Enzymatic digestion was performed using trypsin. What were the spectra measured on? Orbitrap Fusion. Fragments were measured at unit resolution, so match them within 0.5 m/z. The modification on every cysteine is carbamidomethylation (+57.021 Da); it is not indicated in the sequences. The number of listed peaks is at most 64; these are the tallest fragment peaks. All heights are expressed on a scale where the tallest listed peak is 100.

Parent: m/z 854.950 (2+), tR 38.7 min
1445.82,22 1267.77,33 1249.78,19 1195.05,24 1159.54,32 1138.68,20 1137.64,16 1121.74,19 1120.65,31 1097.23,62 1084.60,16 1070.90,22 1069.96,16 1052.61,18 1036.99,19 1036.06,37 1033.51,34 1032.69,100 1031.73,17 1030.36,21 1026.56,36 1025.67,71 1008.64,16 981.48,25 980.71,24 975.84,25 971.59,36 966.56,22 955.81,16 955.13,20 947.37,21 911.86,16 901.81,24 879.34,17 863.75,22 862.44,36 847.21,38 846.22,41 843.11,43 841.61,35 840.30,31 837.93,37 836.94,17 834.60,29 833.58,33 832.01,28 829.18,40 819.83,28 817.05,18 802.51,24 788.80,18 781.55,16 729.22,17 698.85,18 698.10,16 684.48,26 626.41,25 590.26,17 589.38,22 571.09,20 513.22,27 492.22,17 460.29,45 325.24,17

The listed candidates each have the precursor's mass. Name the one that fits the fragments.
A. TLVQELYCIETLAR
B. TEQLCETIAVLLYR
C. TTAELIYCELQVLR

It is A, TLVQELYCIETLAR.

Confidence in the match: 99%
Interpreted peaks:
mz,ion
460.29,y4
589.38,y5
684.48,b6
846.22,precursor-H2O^2+
862.44,y7
1008.64,y8-NH3
1025.67,y8
1026.56,y8 M+1
1120.65,b9
1121.74,b9 M+1
1138.68,y9
1249.78,b10 or y10-H2O
1267.77,y10
1445.82,b12-H2O